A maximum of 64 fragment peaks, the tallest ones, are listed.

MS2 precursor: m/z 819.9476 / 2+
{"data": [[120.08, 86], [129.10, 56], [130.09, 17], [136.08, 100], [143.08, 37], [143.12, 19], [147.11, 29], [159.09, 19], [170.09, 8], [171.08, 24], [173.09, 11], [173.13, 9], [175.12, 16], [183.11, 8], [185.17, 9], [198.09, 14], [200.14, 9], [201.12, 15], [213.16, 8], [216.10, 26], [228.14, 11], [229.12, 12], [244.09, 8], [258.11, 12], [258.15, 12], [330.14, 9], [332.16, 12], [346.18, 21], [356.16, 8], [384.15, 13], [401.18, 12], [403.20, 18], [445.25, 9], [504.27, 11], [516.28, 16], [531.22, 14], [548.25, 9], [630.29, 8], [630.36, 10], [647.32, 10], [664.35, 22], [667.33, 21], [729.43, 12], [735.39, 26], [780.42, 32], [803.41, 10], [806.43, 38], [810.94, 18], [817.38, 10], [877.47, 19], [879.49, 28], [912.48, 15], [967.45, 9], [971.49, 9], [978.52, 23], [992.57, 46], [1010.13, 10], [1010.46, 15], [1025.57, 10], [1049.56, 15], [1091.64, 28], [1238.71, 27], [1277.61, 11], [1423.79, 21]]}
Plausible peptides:
1. KADEGLISGWLFFR: probable, 90%
Formula: C78H115N19O20
Theoretical neutral mass: 1637.8566 Da
Precursor mass error: +14.7 ppm
Backbone bonds with an ion: 4 of 13
Protein's organism: Bombyx mori
Order not shown by the fragments: K1-A2, D3-L6, S8-F13
Annotated peaks:
120.08,imm(F)
159.09,imm(W)
175.12,y_1
183.11,b_2-NH3
200.14,b_2
504.27,y_8-H2O++
810.94,p-H2O++
912.48,y_7
1025.57,y_8

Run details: Sample species: Bombyx mori. Recorded for this sample: extract: HILIC glycopeptide enrichment, trypsin in-solution digest. Proteolytic enzyme: trypsin. Instrument = Q Exactive HF; fragmentation = HCD.